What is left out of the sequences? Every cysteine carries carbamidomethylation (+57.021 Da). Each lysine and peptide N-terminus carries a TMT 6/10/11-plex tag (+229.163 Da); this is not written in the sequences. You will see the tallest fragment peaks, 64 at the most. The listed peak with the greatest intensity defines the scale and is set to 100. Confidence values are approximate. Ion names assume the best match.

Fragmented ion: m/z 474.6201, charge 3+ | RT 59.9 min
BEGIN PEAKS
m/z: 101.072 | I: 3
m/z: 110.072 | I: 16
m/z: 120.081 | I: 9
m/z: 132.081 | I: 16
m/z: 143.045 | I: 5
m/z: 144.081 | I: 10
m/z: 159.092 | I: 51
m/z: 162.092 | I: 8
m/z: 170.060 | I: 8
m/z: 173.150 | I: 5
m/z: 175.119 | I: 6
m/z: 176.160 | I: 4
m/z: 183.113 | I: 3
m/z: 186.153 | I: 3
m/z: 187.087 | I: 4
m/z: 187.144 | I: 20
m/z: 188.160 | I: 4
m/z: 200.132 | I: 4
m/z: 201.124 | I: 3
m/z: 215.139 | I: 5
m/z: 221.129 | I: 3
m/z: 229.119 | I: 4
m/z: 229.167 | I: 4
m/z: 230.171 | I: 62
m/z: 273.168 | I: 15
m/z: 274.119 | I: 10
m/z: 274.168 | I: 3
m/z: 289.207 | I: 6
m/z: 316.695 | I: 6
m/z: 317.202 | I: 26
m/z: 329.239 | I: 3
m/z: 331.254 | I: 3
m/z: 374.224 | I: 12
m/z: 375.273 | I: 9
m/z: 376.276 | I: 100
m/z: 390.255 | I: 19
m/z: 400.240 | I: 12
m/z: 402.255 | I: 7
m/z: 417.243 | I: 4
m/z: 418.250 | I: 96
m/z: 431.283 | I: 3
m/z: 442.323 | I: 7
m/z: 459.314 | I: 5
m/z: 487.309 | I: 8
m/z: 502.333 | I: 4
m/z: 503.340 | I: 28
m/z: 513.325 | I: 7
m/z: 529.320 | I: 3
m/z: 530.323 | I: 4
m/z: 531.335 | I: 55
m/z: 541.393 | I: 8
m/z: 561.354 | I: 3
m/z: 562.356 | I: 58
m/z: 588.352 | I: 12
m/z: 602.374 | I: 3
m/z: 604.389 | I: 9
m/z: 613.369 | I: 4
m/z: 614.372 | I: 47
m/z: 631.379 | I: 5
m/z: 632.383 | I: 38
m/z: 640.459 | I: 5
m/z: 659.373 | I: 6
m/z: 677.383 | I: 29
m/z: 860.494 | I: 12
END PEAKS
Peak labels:
y1	376.276
y2	562.356
y3	677.383
b1	317.202
b2	418.250
b3	531.335
b4	632.383
b6	860.494
y2-NH3^2	273.168
y3-H2O	659.373
b2-H2O	400.240
b3-H2O	513.325
b4-H2O	614.372
a1	289.207
a2	390.255
a3	503.340
a4	604.389
int TI-CO	187.144
int LD-CO	201.124
int TI	215.139
int LD	229.119
immonium W	159.092
cleaved tag	230.171
Match: STITLDWK (confidence 0.99)
Modified residues: only the fixed ones
Molecular formula: C60[13C]8H110N12[15N]2O18
Theoretical neutral mass: 1420.8332 Da
Mass error: +3.7 ppm
Bond coverage: 7 of 7
Source protein: Titin (Ttn, A2ASS6)
Organism: Mus musculus
Precursor neutral mass: 1420.838 Da

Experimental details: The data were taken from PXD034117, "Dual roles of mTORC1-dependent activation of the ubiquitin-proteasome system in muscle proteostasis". Source species: Mus musculus. Sample details: material: skeletal muscle. The proteins had been digested by trypsin. Acquired on Q Exactive HF.